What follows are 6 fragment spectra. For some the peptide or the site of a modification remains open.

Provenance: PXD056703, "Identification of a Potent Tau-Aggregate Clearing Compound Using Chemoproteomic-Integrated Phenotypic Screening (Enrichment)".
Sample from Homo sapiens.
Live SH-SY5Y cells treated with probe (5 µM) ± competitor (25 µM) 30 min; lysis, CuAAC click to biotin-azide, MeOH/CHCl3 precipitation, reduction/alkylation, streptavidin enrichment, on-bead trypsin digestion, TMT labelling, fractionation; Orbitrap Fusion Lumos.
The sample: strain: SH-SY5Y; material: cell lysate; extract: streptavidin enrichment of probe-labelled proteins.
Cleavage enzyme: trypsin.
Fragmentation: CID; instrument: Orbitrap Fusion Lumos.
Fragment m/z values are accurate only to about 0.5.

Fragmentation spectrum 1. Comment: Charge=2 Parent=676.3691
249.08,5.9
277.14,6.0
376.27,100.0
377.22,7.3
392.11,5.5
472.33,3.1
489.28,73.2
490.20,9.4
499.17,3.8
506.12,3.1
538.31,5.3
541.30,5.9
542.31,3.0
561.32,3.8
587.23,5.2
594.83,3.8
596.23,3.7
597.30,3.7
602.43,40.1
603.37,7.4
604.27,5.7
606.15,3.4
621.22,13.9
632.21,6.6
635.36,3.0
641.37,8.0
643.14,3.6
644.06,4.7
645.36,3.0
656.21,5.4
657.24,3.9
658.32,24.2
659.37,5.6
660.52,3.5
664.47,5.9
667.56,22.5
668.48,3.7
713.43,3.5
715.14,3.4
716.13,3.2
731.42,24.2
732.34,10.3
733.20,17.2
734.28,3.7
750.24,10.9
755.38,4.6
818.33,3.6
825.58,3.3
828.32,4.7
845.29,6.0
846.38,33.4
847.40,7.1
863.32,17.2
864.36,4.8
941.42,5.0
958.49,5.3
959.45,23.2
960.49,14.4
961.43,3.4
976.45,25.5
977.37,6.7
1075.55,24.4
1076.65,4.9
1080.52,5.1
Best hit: YLDNDELLK[TMT6plex]
Confidence in the match: 0.99
Runners-up: none
Identified fragments:
249.08,5.9 a(2)
277.14,6.0 b(2)
376.27,100.0 y(1)
377.22,7.3 y(1) isotope
392.11,5.5 b(3)
472.33,3.1 y(2)-17
489.28,73.2 y(2)
490.20,9.4 y(2) isotope
499.17,3.8 ?
506.12,3.1 b(4)
538.31,5.3 ?
541.30,5.9 ?
542.31,3.0 ?
561.32,3.8 ?
587.23,5.2 ?
594.83,3.8 y(8)^2+
596.23,3.7 ?
597.30,3.7 ?
602.43,40.1 y(3)
603.37,7.4 y(3) isotope
604.27,5.7 ?
606.15,3.4 ?
621.22,13.9 b(5)
632.21,6.6 ?
635.36,3.0 ?
641.37,8.0 ?
643.14,3.6 ?
644.06,4.7 ?
645.36,3.0 ?
656.21,5.4 ?
657.24,3.9 ?
658.32,24.2 ?
659.37,5.6 ?
660.52,3.5 ?
664.47,5.9 ?
667.56,22.5 parent-18^2+
668.48,3.7 ?
713.43,3.5 y(4)-18
715.14,3.4 ?
716.13,3.2 ?
731.42,24.2 y(4)
732.34,10.3 y(4) isotope
733.20,17.2 b(6)-17
734.28,3.7 b(6)-17 isotope
750.24,10.9 b(6)
755.38,4.6 ?
818.33,3.6 ?
825.58,3.3 ?
828.32,4.7 ?
845.29,6.0 b(7)-18
846.38,33.4 y(5)
847.40,7.1 y(5) isotope
863.32,17.2 b(7)
864.36,4.8 b(7) isotope
941.42,5.0 ?
958.49,5.3 b(8)-18
959.45,23.2 b(8)-17
960.49,14.4 y(6)
961.43,3.4 y(6) isotope
976.45,25.5 b(8)
977.37,6.7 b(8) isotope
1075.55,24.4 y(7)
1076.65,4.9 y(7) isotope
1080.52,5.1 ?

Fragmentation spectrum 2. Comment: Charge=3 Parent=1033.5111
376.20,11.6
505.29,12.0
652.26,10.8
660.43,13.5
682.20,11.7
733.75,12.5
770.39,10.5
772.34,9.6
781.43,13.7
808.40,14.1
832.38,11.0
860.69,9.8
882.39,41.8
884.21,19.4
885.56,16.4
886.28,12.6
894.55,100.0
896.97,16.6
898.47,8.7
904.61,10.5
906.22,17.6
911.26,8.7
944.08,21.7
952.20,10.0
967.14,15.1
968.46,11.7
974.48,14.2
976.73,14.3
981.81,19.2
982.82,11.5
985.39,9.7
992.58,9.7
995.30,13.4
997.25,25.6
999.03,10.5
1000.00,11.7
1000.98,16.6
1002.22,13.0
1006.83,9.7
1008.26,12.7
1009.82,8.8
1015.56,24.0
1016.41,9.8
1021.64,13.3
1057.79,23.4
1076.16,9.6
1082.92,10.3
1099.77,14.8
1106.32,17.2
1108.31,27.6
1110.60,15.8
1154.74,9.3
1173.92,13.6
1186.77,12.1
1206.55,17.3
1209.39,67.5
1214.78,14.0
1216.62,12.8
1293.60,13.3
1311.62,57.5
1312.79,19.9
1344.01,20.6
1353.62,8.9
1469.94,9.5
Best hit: NDPEILAMTNLVSAYQNNDITEFEK[TMT6plex]
Confidence in the match: 0.99
Runners-up: none
Identified fragments:
376.20,11.6 y(1)
505.29,12.0 y(2)
652.26,10.8 y(3)
660.43,13.5 ?
682.20,11.7 b(6)
733.75,12.5 ?
770.39,10.5 ?
772.34,9.6 ?
781.43,13.7 y(4)
808.40,14.1 ?
832.38,11.0 ?
860.69,9.8 ?
882.39,41.8 y(5)
884.21,19.4 b(8)
885.56,16.4 ?
886.28,12.6 ?
894.55,100.0 y(13)^2+
896.97,16.6 ?
898.47,8.7 ?
904.61,10.5 ?
906.22,17.6 ?
911.26,8.7 ?
944.08,21.7 y(14)^2+
952.20,10.0 ?
967.14,15.1 ?
968.46,11.7 b(9)-17
974.48,14.2 ?
976.73,14.3 ?
981.81,19.2 ?
982.82,11.5 ?
985.39,9.7 b(9)
992.58,9.7 ?
995.30,13.4 b(18)^2+ or y(6)
997.25,25.6 ?
999.03,10.5 ?
1000.00,11.7 ?
1000.98,16.6 y(15)^2+
1002.22,13.0 ?
1006.83,9.7 ?
1008.26,12.7 ?
1009.82,8.8 ?
1015.56,24.0 ?
1016.41,9.8 ?
1021.64,13.3 ?
1057.79,23.4 y(16)^2+
1076.16,9.6 ?
1082.92,10.3 ?
1099.77,14.8 ?
1106.32,17.2 ?
1108.31,27.6 y(17)^2+
1110.60,15.8 y(7)
1154.74,9.3 ?
1173.92,13.6 y(18)^2+
1186.77,12.1 ?
1206.55,17.3 y(8)-18
1209.39,67.5 y(19)^2+
1214.78,14.0 ?
1216.62,12.8 ?
1293.60,13.3 ?
1311.62,57.5 b(12)
1312.79,19.9 b(12) isotope
1344.01,20.6 ?
1353.62,8.9 ?
1469.94,9.5 ?

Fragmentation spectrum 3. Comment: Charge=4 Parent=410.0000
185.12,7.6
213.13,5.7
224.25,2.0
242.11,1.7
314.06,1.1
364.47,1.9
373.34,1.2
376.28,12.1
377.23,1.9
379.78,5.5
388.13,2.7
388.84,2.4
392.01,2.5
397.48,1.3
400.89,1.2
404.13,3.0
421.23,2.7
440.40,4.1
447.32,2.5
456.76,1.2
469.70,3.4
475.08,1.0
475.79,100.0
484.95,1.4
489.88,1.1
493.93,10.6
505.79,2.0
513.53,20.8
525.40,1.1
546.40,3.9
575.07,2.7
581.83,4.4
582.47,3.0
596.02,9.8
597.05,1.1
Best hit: VLGK[TMT6plex]DHPDVAK[TMT6plex]
Confidence in the match: 0.99
Runners-up: none
Identified fragments:
185.12,7.6 a(2)
213.13,5.7 b(2)
224.25,2.0 y(2)^2+
242.11,1.7 ?
314.06,1.1 ?
364.47,1.9 ?
373.34,1.2 ?
376.28,12.1 y(1)
377.23,1.9 y(1) isotope
379.78,5.5 y(5)^2+
388.13,2.7 ?
388.84,2.4 ?
392.01,2.5 ?
397.48,1.3 ?
400.89,1.2 ?
404.13,3.0 ?
421.23,2.7 ?
440.40,4.1 b(6)^2+
447.32,2.5 y(2)
456.76,1.2 ?
469.70,3.4 ?
475.08,1.0 ?
475.79,100.0 y(9)^3+
484.95,1.4 ?
489.88,1.1 ?
493.93,10.6 ?
505.79,2.0 y(7)^2+
513.53,20.8 y(10)^3+
525.40,1.1 ?
546.40,3.9 ?
575.07,2.7 ?
581.83,4.4 ?
582.47,3.0 ?
596.02,9.8 b(9)^2+
597.05,1.1 ?

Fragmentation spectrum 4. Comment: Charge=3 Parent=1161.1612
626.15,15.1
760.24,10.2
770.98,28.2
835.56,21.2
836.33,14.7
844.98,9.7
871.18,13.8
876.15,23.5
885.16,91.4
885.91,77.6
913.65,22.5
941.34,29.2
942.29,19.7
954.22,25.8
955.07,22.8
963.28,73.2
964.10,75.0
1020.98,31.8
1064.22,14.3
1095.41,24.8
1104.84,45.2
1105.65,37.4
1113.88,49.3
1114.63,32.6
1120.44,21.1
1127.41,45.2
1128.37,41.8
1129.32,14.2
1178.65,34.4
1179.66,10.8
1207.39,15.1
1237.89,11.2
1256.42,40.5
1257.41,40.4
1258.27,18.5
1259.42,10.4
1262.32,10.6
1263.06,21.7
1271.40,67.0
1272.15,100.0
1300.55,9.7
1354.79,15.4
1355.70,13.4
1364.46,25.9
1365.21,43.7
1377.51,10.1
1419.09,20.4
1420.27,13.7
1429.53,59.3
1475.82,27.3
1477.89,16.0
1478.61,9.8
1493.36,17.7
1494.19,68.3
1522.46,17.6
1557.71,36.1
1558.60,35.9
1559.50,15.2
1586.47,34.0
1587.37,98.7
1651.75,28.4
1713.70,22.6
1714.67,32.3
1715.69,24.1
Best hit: EDM[Oxidation]AALEK[TMT6plex]DYEEVGVDSVEGEGEEEGEEY
Confidence in the match: 0.90
Runners-up: none
Identified fragments:
626.15,15.1 y(5)
760.24,10.2 ?
770.98,28.2 b(11)^2+
835.56,21.2 b(12)^2+
836.33,14.7 ?
844.98,9.7 ?
871.18,13.8 ?
876.15,23.5 ?
885.16,91.4 b(13)^2+
885.91,77.6 ?
913.65,22.5 b(14)^2+
941.34,29.2 y(8)
942.29,19.7 y(8) isotope
954.22,25.8 b(15)-18^2+
955.07,22.8 ?
963.28,73.2 b(15)^2+
964.10,75.0 ?
1020.98,31.8 ?
1064.22,14.3 b(17)^2+
1095.41,24.8 ?
1104.84,45.2 ?
1105.65,37.4 ?
1113.88,49.3 b(18)^2+
1114.63,32.6 ?
1120.44,21.1 ?
1127.41,45.2 y(10)
1128.37,41.8 ?
1129.32,14.2 ?
1178.65,34.4 ?
1179.66,10.8 ?
1207.39,15.1 ?
1237.89,11.2 ?
1256.42,40.5 y(11)
1257.41,40.4 ?
1258.27,18.5 ?
1259.42,10.4 ?
1262.32,10.6 b(21)-18^2+
1263.06,21.7 ?
1271.40,67.0 b(21)^2+
1272.15,100.0 ?
1300.55,9.7 ?
1354.79,15.4 ?
1355.70,13.4 ?
1364.46,25.9 b(23)^2+
1365.21,43.7 ?
1377.51,10.1 ?
1419.09,20.4 ?
1420.27,13.7 ?
1429.53,59.3 ?
1475.82,27.3 ?
1477.89,16.0 ?
1478.61,9.8 ?
1493.36,17.7 b(25)^2+
1494.19,68.3 ?
1522.46,17.6 ?
1557.71,36.1 y(14)
1558.60,35.9 y(14) isotope
1559.50,15.2 ?
1586.47,34.0 b(27)^2+
1587.37,98.7 ?
1651.75,28.4 b(12)-18
1713.70,22.6 y(16)
1714.67,32.3 ?
1715.69,24.1 ?

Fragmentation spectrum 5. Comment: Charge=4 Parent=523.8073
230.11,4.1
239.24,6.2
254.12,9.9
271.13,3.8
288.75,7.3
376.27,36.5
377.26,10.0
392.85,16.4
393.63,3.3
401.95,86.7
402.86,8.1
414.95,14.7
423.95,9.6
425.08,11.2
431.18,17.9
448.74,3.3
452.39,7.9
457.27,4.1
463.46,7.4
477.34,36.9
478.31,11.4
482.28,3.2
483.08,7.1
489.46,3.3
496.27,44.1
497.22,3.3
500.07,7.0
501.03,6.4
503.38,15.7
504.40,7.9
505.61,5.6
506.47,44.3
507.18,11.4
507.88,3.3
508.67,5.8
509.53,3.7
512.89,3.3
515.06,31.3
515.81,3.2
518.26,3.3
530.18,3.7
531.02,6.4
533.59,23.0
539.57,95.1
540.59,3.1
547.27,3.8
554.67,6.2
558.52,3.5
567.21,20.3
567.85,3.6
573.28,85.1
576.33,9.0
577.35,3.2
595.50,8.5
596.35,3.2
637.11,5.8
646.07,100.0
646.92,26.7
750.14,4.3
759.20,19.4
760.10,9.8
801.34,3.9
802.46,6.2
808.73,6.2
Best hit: K[TMT6plex]ESK[TMT6plex]EETPEVTK[TMT6plex]
Confidence in the match: 0.60
Runners-up: [TMT6plex]-KESK[TMT6plex]EETPEVTK[TMT6plex], 0.30
The fragments leave the site open.
Identified fragments under the best match:
230.11,4.1 ?
239.24,6.2 ?
254.12,9.9 ?
271.13,3.8 ?
288.75,7.3 ?
376.27,36.5 y(1)
377.26,10.0 y(1) isotope
392.85,16.4 ?
393.63,3.3 ?
401.95,86.7 y(5)^2+
402.86,8.1 ?
414.95,14.7 ?
423.95,9.6 ?
425.08,11.2 ?
431.18,17.9 b(7)^3+
448.74,3.3 ?
452.39,7.9 y(6)^2+
457.27,4.1 ?
463.46,7.4 ?
477.34,36.9 y(2)
478.31,11.4 y(2) isotope
482.28,3.2 ?
483.08,7.1 ?
489.46,3.3 ?
496.27,44.1 ?
497.22,3.3 ?
500.07,7.0 ?
501.03,6.4 ?
503.38,15.7 ?
504.40,7.9 ?
505.61,5.6 ?
506.47,44.3 b(9)^3+
507.18,11.4 y(9)^3+
507.88,3.3 ?
508.67,5.8 ?
509.53,3.7 ?
512.89,3.3 ?
515.06,31.3 ?
515.81,3.2 ?
518.26,3.3 ?
530.18,3.7 ?
531.02,6.4 ?
533.59,23.0 ?
539.57,95.1 b(10)^3+
540.59,3.1 ?
547.27,3.8 ?
554.67,6.2 ?
558.52,3.5 ?
567.21,20.3 ?
567.85,3.6 ?
573.28,85.1 ?
576.33,9.0 y(3)
577.35,3.2 y(3) isotope
595.50,8.5 b(6)^2+
596.35,3.2 ?
637.11,5.8 ?
646.07,100.0 b(7)^2+
646.92,26.7 ?
750.14,4.3 ?
759.20,19.4 b(9)^2+
760.10,9.8 ?
801.34,3.9 ?
802.46,6.2 y(5)
808.73,6.2 ?

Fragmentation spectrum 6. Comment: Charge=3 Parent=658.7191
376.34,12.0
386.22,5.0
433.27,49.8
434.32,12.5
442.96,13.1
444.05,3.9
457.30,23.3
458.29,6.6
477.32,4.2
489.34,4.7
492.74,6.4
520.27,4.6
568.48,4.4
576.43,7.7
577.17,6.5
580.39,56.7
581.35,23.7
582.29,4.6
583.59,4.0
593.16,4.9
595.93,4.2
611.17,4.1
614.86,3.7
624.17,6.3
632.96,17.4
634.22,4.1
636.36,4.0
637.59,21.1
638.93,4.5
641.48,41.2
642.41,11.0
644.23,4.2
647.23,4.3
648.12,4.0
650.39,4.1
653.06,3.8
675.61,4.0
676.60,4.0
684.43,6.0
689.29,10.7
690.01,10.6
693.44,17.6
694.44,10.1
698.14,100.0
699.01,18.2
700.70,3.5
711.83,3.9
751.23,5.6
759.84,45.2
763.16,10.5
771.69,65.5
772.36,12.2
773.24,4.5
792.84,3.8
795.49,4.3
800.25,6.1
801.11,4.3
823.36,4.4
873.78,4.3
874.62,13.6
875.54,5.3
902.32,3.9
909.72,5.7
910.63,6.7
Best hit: VK[TMT6plex]PLQDQNELFGK[TMT6plex]
Confidence in the match: 0.99
Runners-up: none
Identified fragments:
376.34,12.0 y(1)
386.22,5.0 ?
433.27,49.8 y(2)
434.32,12.5 y(2) isotope
442.96,13.1 ?
444.05,3.9 ?
457.30,23.3 b(2)
458.29,6.6 b(2) isotope
477.32,4.2 ?
489.34,4.7 ?
492.74,6.4 ?
520.27,4.6 ?
568.48,4.4 ?
576.43,7.7 ?
577.17,6.5 ?
580.39,56.7 y(3)
581.35,23.7 y(3) isotope
582.29,4.6 ?
583.59,4.0 ?
593.16,4.9 ?
595.93,4.2 ?
611.17,4.1 ?
614.86,3.7 ?
624.17,6.3 ?
632.96,17.4 ?
634.22,4.1 ?
636.36,4.0 ?
637.59,21.1 ?
638.93,4.5 ?
641.48,41.2 b(9)^2+
642.41,11.0 ?
644.23,4.2 ?
647.23,4.3 ?
648.12,4.0 ?
650.39,4.1 ?
653.06,3.8 ?
675.61,4.0 ?
676.60,4.0 ?
684.43,6.0 ?
689.29,10.7 ?
690.01,10.6 ?
693.44,17.6 y(4)
694.44,10.1 y(4) isotope
698.14,100.0 b(10)^2+
699.01,18.2 ?
700.70,3.5 ?
711.83,3.9 ?
751.23,5.6 ?
759.84,45.2 y(11)^2+
763.16,10.5 ?
771.69,65.5 b(11)^2+
772.36,12.2 ?
773.24,4.5 ?
792.84,3.8 ?
795.49,4.3 b(5)
800.25,6.1 ?
801.11,4.3 ?
823.36,4.4 ?
873.78,4.3 ?
874.62,13.6 ?
875.54,5.3 ?
902.32,3.9 ?
909.72,5.7 ?
910.63,6.7 b(6)